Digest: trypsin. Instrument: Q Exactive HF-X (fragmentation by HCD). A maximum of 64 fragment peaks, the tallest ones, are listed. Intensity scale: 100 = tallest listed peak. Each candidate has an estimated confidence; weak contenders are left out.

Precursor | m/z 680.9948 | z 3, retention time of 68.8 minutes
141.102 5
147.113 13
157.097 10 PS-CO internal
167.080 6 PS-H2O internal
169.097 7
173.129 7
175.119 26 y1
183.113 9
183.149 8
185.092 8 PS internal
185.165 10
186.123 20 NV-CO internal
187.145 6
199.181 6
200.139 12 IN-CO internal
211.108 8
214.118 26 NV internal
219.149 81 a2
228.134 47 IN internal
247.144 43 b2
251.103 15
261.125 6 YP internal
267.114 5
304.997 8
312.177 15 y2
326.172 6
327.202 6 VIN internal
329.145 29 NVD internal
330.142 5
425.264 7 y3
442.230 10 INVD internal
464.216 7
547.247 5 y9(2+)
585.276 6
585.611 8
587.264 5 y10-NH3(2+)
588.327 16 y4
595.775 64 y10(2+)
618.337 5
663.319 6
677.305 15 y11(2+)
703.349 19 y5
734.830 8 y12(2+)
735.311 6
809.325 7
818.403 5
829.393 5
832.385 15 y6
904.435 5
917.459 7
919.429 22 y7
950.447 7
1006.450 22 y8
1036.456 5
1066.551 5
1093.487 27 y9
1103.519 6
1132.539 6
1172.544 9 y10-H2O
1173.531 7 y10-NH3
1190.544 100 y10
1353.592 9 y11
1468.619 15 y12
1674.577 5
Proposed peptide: FVINVDYPSSSEDYIHR
Est. probability: 99%
PTMs: none
Mass error: +1.8 ppm
Residues whose order the peaks leave open: F1-V2, I3-V5